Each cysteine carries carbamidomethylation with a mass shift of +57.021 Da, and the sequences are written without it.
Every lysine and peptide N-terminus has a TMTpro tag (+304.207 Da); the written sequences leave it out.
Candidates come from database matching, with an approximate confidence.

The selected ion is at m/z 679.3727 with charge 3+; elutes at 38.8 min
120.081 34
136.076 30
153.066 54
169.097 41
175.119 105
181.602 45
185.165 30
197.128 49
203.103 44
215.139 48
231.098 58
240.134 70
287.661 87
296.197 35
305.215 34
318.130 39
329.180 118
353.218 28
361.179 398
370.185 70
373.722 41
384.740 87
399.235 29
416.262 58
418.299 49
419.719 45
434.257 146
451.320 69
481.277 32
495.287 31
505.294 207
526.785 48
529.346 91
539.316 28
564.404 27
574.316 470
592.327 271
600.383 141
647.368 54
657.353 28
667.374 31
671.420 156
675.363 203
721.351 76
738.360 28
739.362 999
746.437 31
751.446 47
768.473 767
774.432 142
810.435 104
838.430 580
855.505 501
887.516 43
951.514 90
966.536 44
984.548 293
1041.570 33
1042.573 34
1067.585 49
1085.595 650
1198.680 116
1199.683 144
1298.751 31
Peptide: EASM(ox)VITESPAALQLR (prob. 0.99)
PTMs: oxidation on M4
Elemental formula: C81[13C]7H151N21[15N]2O29S
Monoisotopic mass: 2035.0944 Da
Intensity explained: 82%
Backbone bonds with an ion: 14 of 15
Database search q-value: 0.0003
Organism: Mus musculus
Peak identities: 739.362 = b4+, 768.473 = y7+, 1085.595 = y10+, 838.430 = b5+, 855.505 = y8+, 574.316 = b3-H2O+, 984.548 = y9+, 592.327 = b3+, 505.294 = b2+, 675.363 = b4-CH4SO+, 671.420 = y6+, 434.257 = b1+, 1199.683 = y11+ 13C, 774.432 = b5-CH4SO+, 600.383 = y5+, 1198.680 = y11+, 175.119 = y1+, 810.435 = a5+, 529.346 = y4+, 951.514 = b6+, 384.740 = y7++, 721.351 = b4-H2O+, 240.134 = internal PAA, 416.262 = y3+, 231.098 = internal TE, 197.128 = internal IT-H2O, 1067.585 = y10-H2O+, 215.139 = internal IT, 751.446 = y7-NH3+, 203.103 = internal TE-CO, 966.536 = y9-H2O+, 887.516 = b6-CH4SO+, 169.097 = internal PA, 318.130 = internal TES, 305.215 = cleaved tag, 481.277 = internal PAALQ, 399.235 = y3-NH3+, 353.218 = internal PAAL

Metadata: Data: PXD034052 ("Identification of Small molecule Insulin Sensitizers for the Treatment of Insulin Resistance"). The sample originates from Mus musculus. The study develops a luminescence-based high-throughput assay for GLUT4 translocation and identifies a small-molecule insulin sensitizer that acts through Unc119 proteins, independently of PPAR. Proteomics samples were TMTpro 16-plex labelled, pooled and fractionated, so each run holds a mix of conditions. Reduction, alkylation, SP3 cleanup, trypsin/Lys-C digestion, TMTpro-16plex labelling, pooling, basic pH reverse-phase fractionation (24 fractions, 12 analysed), stage-tip desalting, LC-MS/MS on Orbitrap Eclipse. Sample conditions: multiplex: pooled TMTpro-16plex channels of mixed experimental conditions. Proteins were cut into peptides with trypsin. Spectra were acquired by HCD fragmentation; the instrument was Orbitrap Eclipse.